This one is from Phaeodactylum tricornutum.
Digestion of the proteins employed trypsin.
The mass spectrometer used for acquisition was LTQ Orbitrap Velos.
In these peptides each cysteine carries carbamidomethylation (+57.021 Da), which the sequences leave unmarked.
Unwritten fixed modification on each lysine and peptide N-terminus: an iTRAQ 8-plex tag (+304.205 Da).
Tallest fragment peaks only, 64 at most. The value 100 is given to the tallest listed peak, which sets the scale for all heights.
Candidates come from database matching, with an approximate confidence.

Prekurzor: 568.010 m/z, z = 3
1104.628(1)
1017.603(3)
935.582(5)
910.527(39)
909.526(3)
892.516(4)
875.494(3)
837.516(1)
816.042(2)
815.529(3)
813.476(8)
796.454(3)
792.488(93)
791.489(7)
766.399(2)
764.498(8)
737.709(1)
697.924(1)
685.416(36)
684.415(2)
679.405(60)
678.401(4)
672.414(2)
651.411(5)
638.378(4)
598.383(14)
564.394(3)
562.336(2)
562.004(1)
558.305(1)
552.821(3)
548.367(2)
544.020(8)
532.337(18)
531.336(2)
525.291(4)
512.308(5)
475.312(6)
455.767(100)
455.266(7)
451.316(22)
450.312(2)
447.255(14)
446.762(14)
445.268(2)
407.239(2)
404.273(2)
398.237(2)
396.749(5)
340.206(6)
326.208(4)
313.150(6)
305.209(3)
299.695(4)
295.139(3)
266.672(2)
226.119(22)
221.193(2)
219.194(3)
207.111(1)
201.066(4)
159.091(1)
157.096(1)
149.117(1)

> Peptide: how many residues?
Length: 10 residues.

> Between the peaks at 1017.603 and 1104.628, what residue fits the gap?
Taking the difference yields 87.025, in agreement with serine (S), residue mass 87.032.

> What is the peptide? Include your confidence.
GIGFLPQSFK
How sure: 0.99
Could also be: none

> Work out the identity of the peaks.
451.316 y1, 598.383 y2, 299.695 y2(2+), 685.416 y3, 813.476 y4, 407.239 y4(2+), 910.527 y5, 455.767 y5(2+), 512.308 y6(2+), 475.312 b2, 532.337 b3, 679.405 b4, 792.488 b5, 1017.603 b7, 1104.628 b8, 796.454 y4-NH3, 398.237 y4-H2O(2+), 892.516 y5-H2O, 446.762 y5-H2O(2+), 447.255 y5-NH3(2+), 651.411 a4, 764.498 a5, 562.004 parent-H2O(3+), 562.336 parent-NH3(3+), 226.119 internal PQ, 295.139 internal PQS-H2O, 313.150 internal PQS, 305.209 intact tag

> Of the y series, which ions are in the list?
y1, y2, y3, y4, y5 and y6.

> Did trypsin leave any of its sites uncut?
Zero.